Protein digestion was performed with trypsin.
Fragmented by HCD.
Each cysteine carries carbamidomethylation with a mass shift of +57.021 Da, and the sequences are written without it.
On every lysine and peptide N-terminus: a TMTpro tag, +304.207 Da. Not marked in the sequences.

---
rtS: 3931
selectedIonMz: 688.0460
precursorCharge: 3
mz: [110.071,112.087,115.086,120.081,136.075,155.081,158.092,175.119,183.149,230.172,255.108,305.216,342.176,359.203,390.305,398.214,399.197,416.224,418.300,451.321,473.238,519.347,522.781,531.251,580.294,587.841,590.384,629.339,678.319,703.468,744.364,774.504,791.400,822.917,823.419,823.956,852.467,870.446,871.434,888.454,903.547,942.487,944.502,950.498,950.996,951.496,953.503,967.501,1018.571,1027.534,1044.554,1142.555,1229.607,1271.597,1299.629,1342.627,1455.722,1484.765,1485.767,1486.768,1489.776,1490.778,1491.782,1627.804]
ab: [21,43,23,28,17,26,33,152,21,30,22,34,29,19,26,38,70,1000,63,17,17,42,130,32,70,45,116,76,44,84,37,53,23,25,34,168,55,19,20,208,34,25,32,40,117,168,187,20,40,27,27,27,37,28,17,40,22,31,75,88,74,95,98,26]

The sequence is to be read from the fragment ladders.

The 3+ precursor ion, m/z 688.0460, has neutral mass 2061.116 Da.

y ions, from the C-terminus, starting at water plus a proton (19.018):
y1 175.119: +156.101 = R
y3 359.203: +184.084 = a gap consistent with P + S
y4 416.224: +57.021 = G
y5 531.251: +115.027 = D
y6 678.319: +147.068 = F
y7 791.400: +113.081 = L/I
y8 888.454: +97.054 = P
y9 1044.554: +156.100 = R
Taking the last y ion from MH+ leaves 1017.57 = a gap, not read here

With a proton (1.007) as the starting point, the b ladder from the N-terminus reads:
b1 418.300: +417.293 = L/I with the terminal +304.21
b2 519.347: +101.047 = T
b3 590.384: +71.037 = A
b4 703.468: +113.084 = L/I
b5 774.504: +71.036 = A
b6 903.547: +129.043 = E
b7 1018.571: +115.024 = D

Sequence with mass gaps: LTALAEDRPLFDG[gap 184.084]R. L = Leu or Ile.

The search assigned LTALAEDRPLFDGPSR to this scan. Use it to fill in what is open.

Gap 184.084 -> PS (184.085)
Its calculated mass is 2061.118 Da, and the precursor gives 2061.116.

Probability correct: 99%
Matched peaks: 112.09 is immonium R-NH3; 120.08 is immonium F; 155.08 is internal GP; 158.09 is y1-NH3; 175.12 is y1; 305.22 is intact tag; 342.18 is y3-NH3; 359.20 is y3; 390.31 is a1; 398.21 is y4-H2O; 399.20 is y4-NH3; 416.22 is y4; 418.30 is b1; 473.24 is internal PLFD; 519.35 is b2; 522.78 is y9++; 531.25 is y5; 580.29 is y10++; 587.84 is b8++; 590.38 is b3; 678.32 is y6; 703.47 is b4; 774.50 is b5; 791.40 is y7; 822.92 is y15++; 823.42 is y15++ 13C; 823.96 is b12++; 852.47 is b13++; 870.45 is y8-H2O; 871.43 is y8-NH3; 888.45 is y8; 903.55 is b6; 944.50 is b15++; 1018.57 is b7; 1027.53 is y9-NH3; 1044.55 is y9; 1142.56 is y10-NH3; 1271.60 is y11-NH3; 1342.63 is y12-NH3; 1455.72 is y13-NH3; 1627.80 is y15-NH3